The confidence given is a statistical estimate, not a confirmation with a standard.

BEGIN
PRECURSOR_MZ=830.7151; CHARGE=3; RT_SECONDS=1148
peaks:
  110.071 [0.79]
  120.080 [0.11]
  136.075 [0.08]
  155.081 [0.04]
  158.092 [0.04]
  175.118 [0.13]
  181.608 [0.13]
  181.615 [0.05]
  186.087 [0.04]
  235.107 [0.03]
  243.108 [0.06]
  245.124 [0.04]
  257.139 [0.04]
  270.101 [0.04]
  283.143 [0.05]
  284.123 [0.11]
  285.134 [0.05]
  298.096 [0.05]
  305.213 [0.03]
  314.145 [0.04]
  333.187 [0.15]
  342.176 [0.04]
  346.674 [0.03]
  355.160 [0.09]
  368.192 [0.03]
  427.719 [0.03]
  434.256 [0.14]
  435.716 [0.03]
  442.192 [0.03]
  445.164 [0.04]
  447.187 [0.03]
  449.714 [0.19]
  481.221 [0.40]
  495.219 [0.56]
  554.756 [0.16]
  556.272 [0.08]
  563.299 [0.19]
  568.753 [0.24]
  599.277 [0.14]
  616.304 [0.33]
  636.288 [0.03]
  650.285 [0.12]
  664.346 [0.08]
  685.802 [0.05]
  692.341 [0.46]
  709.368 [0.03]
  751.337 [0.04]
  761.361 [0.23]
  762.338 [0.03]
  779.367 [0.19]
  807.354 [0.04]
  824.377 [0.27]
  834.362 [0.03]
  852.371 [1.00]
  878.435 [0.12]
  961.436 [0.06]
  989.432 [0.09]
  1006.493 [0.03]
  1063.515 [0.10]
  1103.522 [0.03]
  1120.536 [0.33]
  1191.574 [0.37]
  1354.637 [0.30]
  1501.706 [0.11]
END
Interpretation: [TMTpro]-EEEC[Carbamidomethyl]HFYAGGQVYPGEASR, 99%
Modified residues: a TMTpro tag on the N-terminus and carbamidomethylation on C4
Elemental formula: C102[13C]7H157N27[15N]2O36S
Precursor mass error: -0.3 ppm
Explained intensity: 85%
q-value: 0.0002
Protein's organism: Homo sapiens
Measured neutral mass: 2489.123 Da
Order not fixed by the main ion series: P14-E16, A17-S18
Peak assignments: 110.07 [Imm-H] | 120.08 [Imm-F] | 136.08 [Imm-Y] | 155.08 [internal-PG] | 158.09 [y1-17] | 175.12 [y1] | 186.09 [internal-GQ] | 235.11 [internal-YA] | 243.11 [internal-GGQ] | 245.12 [y2-17] | 257.14 [internal-HF-28] | 270.10 [internal-C[Carbamidomethyl]H-28] | 284.12 [internal-PGE] | 285.13 [internal-HF] | 298.10 [internal-C[Carbamidomethyl]H] | 305.21 [intact tag] | 314.15 [internal-AGGQ] | 333.19 [y3] | 342.18 [internal-GGQV] | 355.16 [internal-PGEA] | 434.26 [b1] | 442.19 [internal-PGEAS] | 445.16 [internal-C[Carbamidomethyl]HF] | 447.19 [internal-YPGE] | 495.22 [b5^2+] | 563.30 [b2] | 568.75 [b6^2+] | 599.28 [y6-17] | 616.30 [y6] | 650.29 [b7^2+] | 664.35 [a3] | 685.80 [b8^2+] | 692.34 [b3] | 761.36 [y7-18] | 762.34 [y7-17] | 779.37 [y7] | 824.38 [a4] | 834.36 [b4-18] | 852.37 [b4] | 878.44 [y8] | 961.44 [a5] | 989.43 [b5] | 1006.49 [y9] | 1063.52 [y10] | 1120.54 [y11] | 1191.57 [y12] | 1354.64 [y13] | 1501.71 [y14]

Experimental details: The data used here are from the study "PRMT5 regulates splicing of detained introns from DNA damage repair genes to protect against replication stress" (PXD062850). The sample derives from Homo sapiens. Experimental condition: material: Merkel cell carcinoma cells. The peptides result from digestion with trypsin. Instrument and fragmentation method: Orbitrap Eclipse, HCD.